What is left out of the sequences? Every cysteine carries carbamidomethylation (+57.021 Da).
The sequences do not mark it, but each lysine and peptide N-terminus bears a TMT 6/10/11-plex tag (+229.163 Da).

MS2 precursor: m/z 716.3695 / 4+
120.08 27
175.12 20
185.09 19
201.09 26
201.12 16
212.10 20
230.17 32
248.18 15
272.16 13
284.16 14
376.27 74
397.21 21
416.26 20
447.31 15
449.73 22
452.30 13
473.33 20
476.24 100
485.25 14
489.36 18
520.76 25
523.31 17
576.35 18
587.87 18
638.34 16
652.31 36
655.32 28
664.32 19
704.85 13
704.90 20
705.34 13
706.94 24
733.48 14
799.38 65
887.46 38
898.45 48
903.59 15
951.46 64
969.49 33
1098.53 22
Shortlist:
1. YSGDFVAEQTVTTVALPSEDM[+15.9949]K (prob. 90%)
Monoisotopic mass: 2861.4410 Da
Error: +2.7 ppm
Share of listed intensity explained: 61%
Bonds covered: 9 of 21
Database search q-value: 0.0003
Species: Oceanidesulfovibrio marinus
Measured neutral mass: 2861.449 Da
Residues whose order the peaks leave open: Y1-D4, Q9-L16, P17-E19
What each peak is: 120.08 F immonium, 185.09 int. PS, 201.09 int. AE, 201.12 int. TV, 230.17 tag ion, 272.16 int. TVA, 376.27 y1, 476.24 y6^2+, 523.31 y2, 638.34 y3, 652.31 b4, 799.38 b5, 887.46 y6-64, 898.45 b6, 951.46 y6, 969.49 b7, 1098.53 b8

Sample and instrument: The sample material stems from Oceanidesulfovibrio marinus. Conditions of this sample: run type: fraction series; strain: CS1; material: cells. Cleaved with trypsin. The fragmentation method was HCD, and the measurements were made on Q Exactive Plus.